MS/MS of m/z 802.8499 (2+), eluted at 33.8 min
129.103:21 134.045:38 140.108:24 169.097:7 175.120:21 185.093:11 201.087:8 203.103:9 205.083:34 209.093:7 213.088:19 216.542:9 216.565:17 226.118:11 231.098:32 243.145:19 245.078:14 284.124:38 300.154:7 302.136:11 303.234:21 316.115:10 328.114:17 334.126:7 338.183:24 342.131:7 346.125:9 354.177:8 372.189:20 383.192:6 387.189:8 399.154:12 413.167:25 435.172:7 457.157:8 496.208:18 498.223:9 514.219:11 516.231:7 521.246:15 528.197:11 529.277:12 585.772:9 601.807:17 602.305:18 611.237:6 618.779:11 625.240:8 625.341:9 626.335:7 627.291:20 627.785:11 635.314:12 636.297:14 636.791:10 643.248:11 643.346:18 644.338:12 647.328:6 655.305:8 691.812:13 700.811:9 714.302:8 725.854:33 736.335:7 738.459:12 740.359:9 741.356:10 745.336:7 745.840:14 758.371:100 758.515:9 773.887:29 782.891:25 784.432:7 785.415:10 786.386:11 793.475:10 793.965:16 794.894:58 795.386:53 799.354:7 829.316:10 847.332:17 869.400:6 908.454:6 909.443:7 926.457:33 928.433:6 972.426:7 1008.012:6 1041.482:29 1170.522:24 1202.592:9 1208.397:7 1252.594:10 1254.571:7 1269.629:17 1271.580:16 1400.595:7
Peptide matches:
* NKESK[Propionyl]DPADETEAD, 90%
Modified residues: propionylation on K5; Molecular formula: C64H101N17O31; Precursor mass error: +0.2 ppm; Share of listed intensity explained: 46%; Bond coverage: 11 of 13; Neutral mass: 1603.685 Da; Order taken from the database: S4-K5, P7-A8
Annotated peaks: 134.045 = y1; 205.083 = y2; 226.118 = b2-NH3; 243.145 = b2; 284.124 = int. DPA; 302.136 = int. TEA; 316.115 = y3-H2O; 328.114 = int. DET-H2O; 334.126 = y3; 346.125 = int. DET; 354.177 = b3-H2O; 372.189 = b3; 387.189 = int. SK[Propionyl]D; 399.154 = int. DPAD; 413.167 = int. PADE; 435.172 = y4; 514.219 = int. PADET; 516.231 = int. ESK[Propionyl]D; 521.246 = b9++; 585.772 = b10++; 625.341 = b5-H2O; 627.291 = b11-H2O++; 627.785 = b11-NH3++; 636.297 = b11++; 643.346 = b5; 691.812 = b12-H2O++; 700.811 = b12++; 736.335 = b13++; 740.359 = b6-H2O; 741.356 = b6-NH3; 745.840 = y13++; 758.371 = b6; 829.316 = y8-H2O; 847.332 = y8; 908.454 = b8-H2O; 909.443 = b8-NH3; 926.457 = b8; 1041.482 = b9; 1170.522 = b10; 1254.571 = b11-NH3; 1271.580 = b11

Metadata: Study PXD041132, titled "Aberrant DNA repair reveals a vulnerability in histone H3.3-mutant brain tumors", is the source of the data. The material is from Homo sapiens. Conditions of this sample: strain: U2OS; material: cells (histone gel bands from total extract). Digestion enzyme: trypsin. Note that the data were acquired on Q Exactive HF with HCD fragmentation.